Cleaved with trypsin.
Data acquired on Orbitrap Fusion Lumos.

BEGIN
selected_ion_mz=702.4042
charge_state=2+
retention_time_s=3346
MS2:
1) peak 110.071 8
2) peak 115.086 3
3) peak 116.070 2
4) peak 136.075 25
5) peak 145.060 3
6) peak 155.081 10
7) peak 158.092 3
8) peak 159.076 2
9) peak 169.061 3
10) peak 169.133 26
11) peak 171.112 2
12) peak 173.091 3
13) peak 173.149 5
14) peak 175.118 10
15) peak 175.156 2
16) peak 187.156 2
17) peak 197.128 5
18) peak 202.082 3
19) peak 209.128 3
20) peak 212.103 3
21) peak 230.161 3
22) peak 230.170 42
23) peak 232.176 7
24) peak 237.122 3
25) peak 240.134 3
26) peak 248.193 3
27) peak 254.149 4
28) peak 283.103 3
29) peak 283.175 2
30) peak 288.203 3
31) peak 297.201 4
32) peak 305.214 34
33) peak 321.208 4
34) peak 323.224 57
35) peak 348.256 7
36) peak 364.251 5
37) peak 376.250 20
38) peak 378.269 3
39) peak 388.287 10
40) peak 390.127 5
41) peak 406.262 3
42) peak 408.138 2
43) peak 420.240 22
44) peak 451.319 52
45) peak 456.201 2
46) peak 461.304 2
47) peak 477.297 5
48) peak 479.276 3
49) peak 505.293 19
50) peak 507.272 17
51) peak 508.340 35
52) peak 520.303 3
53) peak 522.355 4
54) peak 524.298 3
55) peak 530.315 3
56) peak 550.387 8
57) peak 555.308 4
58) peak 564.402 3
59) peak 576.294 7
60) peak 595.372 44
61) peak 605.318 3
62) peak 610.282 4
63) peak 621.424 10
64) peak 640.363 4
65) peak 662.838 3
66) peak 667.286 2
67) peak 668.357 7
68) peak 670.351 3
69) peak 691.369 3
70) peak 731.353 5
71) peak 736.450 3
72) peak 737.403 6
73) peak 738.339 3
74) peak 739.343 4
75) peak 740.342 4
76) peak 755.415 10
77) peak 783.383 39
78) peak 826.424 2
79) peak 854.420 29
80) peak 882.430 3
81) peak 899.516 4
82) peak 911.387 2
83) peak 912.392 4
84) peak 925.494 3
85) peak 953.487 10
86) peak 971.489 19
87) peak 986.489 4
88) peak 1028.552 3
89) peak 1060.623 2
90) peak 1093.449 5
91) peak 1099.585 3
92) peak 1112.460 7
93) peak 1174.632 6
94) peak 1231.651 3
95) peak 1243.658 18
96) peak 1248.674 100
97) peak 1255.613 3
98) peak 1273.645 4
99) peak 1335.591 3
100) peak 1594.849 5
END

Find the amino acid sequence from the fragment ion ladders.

Precursor m/z = 702.4042, charge = 2+, neutral mass = 1402.794 Da.

y ladder from the C-terminus, baseline water + proton = 19.018:
y1 451.319: +432.301 = K(+304.21)
y2 550.387: +99.068 = V
y3 621.424: +71.037 = A
y4 736.450: +115.026 = D
y5 899.516: +163.066 = Y
y6 1028.552: +129.036 = E
From the end of the y ladder to the whole peptide (MH+): 375.25 = A with the terminal +304.21

The b series goes from the N-terminus, and its starting value is a proton (1.007):
b1 376.250: +375.243 = A with the terminal +304.21
b2 505.293: +129.043 = E
b3 668.357: +163.064 = Y
b4 783.383: +115.026 = D
b5 854.420: +71.037 = A
b6 953.487: +99.067 = V
Last b -> MH+ - H2O (whole peptide): 432.30 = K(+304.21)

[TMTpro]-AEYDAVK[TMTpro] matches; calculated mass 1402.795 Da.

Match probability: 99%
Marked peaks: 136.075 [immonium Y], 305.214 [cleaved tag], 348.256 [a1+], 376.250 [b1+], 390.127 [internal EYD-H2O], 408.138 [internal EYD], 451.319 [y1+], 477.297 [a2+], 505.293 [b2+], 550.387 [y2+], 621.424 [y3+], 640.363 [a3+], 668.357 [b3+], 736.450 [y4+], 783.383 [b4+], 826.424 [a5+], 854.420 [b5+], 899.516 [y5+], 925.494 [a6+], 953.487 [b6+], 1028.552 [y6+]